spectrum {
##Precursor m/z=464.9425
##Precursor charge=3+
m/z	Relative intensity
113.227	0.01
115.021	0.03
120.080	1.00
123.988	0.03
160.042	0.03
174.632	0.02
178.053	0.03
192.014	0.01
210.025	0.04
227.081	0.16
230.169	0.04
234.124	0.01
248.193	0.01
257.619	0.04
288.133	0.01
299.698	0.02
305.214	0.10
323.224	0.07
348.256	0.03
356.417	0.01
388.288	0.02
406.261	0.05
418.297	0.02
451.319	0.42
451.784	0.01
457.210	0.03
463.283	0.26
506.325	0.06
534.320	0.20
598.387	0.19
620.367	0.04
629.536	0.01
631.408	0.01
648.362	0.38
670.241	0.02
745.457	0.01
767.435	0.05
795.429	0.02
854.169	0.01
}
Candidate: [TMTpro]-TGANFFK[TMTpro]
Chance of being right: 99%
Mods: a TMTpro tag on the N-terminus and a TMTpro tag on K7
Formula: C53[13C]14H103N11[15N]4O16
Error: -0.1 ppm
Share of listed intensity explained: 79%
Bond coverage: 6 of 6
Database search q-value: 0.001
Observed mass: 1391.806 Da
Stretches of unproven order: none
Peaks accounted for: y1 = 451.319; y2 = 598.387; y2(2+) = 299.698; y3 = 745.457; b1 = 406.261; b2 = 463.283; b3 = 534.320; b4 = 648.362; b5 = 795.429; a3 = 506.325; a4 = 620.367; a5 = 767.435; imm F = 120.080; cleaved tag = 305.214

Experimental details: Peptides were produced with trypsin as the protease. Data were collected on Orbitrap Exploris 480. These are deconvoluted peaks, so an ion of higher charge, the precursor included, can appear at its 1+ m/z.